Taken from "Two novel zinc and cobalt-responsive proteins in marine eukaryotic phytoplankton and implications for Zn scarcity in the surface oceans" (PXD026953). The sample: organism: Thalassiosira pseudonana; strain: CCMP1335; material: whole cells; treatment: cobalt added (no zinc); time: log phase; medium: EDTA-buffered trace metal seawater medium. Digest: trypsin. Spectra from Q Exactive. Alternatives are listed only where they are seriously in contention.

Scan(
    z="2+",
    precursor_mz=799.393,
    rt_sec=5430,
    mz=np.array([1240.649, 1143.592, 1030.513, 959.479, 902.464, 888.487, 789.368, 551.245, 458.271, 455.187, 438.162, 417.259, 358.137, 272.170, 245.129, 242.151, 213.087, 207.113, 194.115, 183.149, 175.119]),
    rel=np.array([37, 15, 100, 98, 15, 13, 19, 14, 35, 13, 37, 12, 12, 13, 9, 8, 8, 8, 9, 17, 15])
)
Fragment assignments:
- 175.119: y1 +R
- 272.170: y2 +P
- 458.271: y4 +SV
- 789.368: y7 +TDD
- 902.464: y8 +L
- 959.479: y9 +G
- 1030.513: y10 +A
- 1143.592: y11 +I
- 1240.649: y12 +P
- 358.137: b4
- 455.187: b5 +P
- 438.162: b5-NH3
- 551.245: b6-NH3
- 242.151: internal IAG
Leading candidate: AGDNPIAGLTDDSVPR, high, 99%
Mods: none
Molecular formula: C66H108N20O26
Explained intensity: 85%
Backbone bonds with an ion: 9 of 15
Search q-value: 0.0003
Protein match: 40S ribosomal protein S6 (RS6, B8CCL8)
Stretches of unproven order: A1-N4, T10-D12, S13-V14